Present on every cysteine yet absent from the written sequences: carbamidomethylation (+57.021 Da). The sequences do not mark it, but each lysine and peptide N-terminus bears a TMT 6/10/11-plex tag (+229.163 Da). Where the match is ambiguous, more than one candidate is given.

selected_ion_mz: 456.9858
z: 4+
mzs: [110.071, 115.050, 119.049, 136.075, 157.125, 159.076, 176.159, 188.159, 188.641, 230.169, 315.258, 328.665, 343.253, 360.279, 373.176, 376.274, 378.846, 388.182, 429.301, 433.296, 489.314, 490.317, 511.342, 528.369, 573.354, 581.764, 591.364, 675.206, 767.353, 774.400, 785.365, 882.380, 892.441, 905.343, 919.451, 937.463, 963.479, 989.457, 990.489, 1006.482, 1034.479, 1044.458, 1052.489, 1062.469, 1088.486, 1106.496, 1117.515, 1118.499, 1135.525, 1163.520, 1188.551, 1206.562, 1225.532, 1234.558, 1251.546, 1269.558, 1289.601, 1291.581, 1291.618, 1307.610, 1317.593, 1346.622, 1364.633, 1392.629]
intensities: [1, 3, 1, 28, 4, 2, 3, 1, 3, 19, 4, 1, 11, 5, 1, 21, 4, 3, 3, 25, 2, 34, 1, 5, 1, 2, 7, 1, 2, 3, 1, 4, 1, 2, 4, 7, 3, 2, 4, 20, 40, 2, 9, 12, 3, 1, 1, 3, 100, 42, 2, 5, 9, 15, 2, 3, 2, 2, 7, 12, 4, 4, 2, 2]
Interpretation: INVYYNEATGGK with a calcium ion in place of two protons (+37.947 Da) (unlocalised)
Confidence in the match: 90%
Measured neutral mass: 1823.914 Da
Peaks accounted for:
m/z 136.08: imm. Y
m/z 188.64: y1++
m/z 230.17: tag ion
m/z 315.26: a1+
m/z 343.25: b1+
m/z 376.27: y1+
m/z 429.30: a2+
m/z 433.30: y2+
m/z 490.32: y3+
m/z 528.37: a3+
m/z 573.35: y4-H2O+
m/z 591.36: y4+
m/z 1088.49: y8-H2O+
m/z 1106.50: y8+
m/z 1135.53: a7+
m/z 1163.52: b7+
m/z 1206.56: a8+
m/z 1234.56: b8+
m/z 1251.55: y9-H2O+
m/z 1269.56: y9+
m/z 1317.59: b9-H2O+
m/z 1364.63: a10+
m/z 1392.63: b10+

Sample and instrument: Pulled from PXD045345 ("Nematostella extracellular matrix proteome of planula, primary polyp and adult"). In terms of species, the sample is from Nematostella vectensis. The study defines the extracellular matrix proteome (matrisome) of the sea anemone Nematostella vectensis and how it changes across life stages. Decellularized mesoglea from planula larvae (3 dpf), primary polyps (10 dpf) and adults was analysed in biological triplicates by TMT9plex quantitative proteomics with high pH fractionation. Sample details: material: decellularized mesoglea (extracellular matrix). The digest was prepared with trypsin. Which instrument? Q Exactive.